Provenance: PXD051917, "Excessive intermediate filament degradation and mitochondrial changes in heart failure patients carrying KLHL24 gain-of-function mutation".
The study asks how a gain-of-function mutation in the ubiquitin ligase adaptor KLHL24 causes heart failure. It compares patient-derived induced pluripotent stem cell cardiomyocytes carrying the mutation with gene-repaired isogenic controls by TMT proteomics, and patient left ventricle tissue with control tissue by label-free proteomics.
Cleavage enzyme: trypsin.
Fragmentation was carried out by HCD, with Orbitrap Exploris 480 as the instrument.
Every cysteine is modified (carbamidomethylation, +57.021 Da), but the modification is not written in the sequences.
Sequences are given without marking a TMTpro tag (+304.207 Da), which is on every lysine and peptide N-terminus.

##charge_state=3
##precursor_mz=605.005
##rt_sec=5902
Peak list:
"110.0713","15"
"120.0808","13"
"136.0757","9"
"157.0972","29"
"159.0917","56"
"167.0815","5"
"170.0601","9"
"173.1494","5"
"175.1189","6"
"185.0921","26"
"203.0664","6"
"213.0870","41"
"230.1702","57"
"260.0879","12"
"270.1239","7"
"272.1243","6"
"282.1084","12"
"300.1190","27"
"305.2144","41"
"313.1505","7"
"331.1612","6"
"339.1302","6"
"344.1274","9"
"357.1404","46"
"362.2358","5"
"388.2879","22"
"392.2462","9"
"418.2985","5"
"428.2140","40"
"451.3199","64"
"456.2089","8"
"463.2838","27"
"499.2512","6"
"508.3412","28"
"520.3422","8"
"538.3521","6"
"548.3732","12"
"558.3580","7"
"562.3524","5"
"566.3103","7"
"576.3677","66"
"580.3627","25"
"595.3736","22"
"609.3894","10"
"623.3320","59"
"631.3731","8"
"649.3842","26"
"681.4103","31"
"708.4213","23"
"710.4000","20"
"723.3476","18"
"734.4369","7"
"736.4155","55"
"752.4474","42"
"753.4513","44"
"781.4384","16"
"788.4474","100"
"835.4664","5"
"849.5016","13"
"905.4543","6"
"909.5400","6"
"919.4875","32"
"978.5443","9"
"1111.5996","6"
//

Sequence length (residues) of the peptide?
12 residues long.

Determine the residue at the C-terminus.
Residue: lysine (K).

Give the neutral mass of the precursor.
1811.993 Da = 3 × (m/z − 1.00728).

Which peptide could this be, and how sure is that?
GTIPDMIADSGK
Match probability: 0.99
Runners-up: none close

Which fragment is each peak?
451.3199: y1 | 508.3412: y2 | 595.3736: y3 | 710.4000: y4 | 781.4384: y5 | 362.2358: b1 | 463.2838: b2 | 576.3677: b3 | 788.4474: b5 | 919.4875: b6 | 558.3580: b3-H2O | 548.3732: a3 | 260.0879: int DSG | 344.1274: int PDM | 305.2144: tag ion